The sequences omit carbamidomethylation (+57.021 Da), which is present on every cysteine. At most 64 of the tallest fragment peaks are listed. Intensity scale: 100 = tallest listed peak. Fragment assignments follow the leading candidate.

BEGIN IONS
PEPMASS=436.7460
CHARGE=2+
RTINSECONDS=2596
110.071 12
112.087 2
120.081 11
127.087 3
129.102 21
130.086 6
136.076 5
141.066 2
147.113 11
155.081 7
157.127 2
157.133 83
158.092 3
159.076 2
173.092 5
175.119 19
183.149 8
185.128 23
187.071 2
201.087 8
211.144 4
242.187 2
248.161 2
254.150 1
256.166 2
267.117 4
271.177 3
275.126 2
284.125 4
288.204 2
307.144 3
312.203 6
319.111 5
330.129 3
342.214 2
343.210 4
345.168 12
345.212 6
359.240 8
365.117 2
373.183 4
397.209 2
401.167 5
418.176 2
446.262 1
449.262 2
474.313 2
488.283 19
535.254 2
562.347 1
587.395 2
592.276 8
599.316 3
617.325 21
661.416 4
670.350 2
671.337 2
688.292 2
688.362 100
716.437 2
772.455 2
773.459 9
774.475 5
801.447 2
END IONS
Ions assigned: R-17 immonium = 112.087, a2 = 157.133, y1-17 = 158.092, AE-28 internal = 173.092, y1 = 175.119, b2 = 185.128, AE internal = 201.087, b3 = 256.166, y2-17 = 271.177, y2 = 288.204, AEE internal = 330.129, y3-17 = 342.214, y3 = 359.240, AEEA internal = 401.167, y4 = 488.283, y5-18 = 599.316, y5 = 617.325, y6-18 = 670.350, y6-17 = 671.337, y6 = 688.362, y7 = 801.447
Likeliest peptide: AIAEEAIR
How sure: very high
Chemical formula: C37H65N11O13
Mass error: +1.3 ppm
Share of listed intensity explained: 62%
Bond coverage: 7 of 7
Species: Dehalobacter restrictus
Measured neutral mass: 871.477 Da
Order taken from the database: none

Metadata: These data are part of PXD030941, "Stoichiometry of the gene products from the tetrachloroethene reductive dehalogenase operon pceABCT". The sample derives from Dehalobacter restrictus. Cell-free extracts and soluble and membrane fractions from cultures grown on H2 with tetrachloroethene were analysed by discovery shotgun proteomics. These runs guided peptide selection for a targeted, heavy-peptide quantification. enzyme=trypsin. For these measurements the instrument was Orbitrap Exploris 480 and fragmentation was done by HCD.